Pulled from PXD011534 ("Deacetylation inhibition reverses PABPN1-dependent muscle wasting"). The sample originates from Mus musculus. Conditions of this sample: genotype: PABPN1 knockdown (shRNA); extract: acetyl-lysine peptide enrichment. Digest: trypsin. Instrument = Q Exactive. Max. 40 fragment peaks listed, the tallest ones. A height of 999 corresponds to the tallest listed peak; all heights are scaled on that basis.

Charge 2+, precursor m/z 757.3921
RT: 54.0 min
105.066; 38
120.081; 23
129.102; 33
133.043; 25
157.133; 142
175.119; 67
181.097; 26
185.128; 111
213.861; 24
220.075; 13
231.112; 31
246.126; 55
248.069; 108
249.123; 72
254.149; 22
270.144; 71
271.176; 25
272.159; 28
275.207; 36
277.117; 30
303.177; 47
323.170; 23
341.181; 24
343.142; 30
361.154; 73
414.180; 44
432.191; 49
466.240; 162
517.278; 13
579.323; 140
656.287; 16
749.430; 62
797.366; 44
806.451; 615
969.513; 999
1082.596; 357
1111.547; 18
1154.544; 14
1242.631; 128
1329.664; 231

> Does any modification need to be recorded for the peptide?
Yes. Mods: carbamidomethylation on C4 and acetylation on K8.

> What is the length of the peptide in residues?
Residues: 12.

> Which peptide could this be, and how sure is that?
* ALSC(cam)LYGK(ac)IYQR, 0.99

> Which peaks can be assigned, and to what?
y1 (175.119); y2 (303.177); y3 (466.240); y4 (579.323); y5 (749.430); y6 (806.451); y7 (969.513); y8 (1082.596); y9 (1242.631); y10 (1329.664); b2 (185.128); b3 (272.159); b4 (432.191); b3-H2O (254.149); b4-H2O (414.180); a2 (157.133); internal SC(cam)-CO (220.075); internal SC(cam) (248.069); internal LSC(cam)-H2O (343.142); internal LSC(cam) (361.154); immonium C(cam) (133.043)

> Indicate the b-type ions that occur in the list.
b2, b3 and b4.

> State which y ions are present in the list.
y1, y2, y3, y4, y5, y6, y7, y8, y9 and y10.

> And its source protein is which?
Kynurenine--oxoglutarate transaminase 3 (Kyat3, Q71RI9), residues 110 to 121.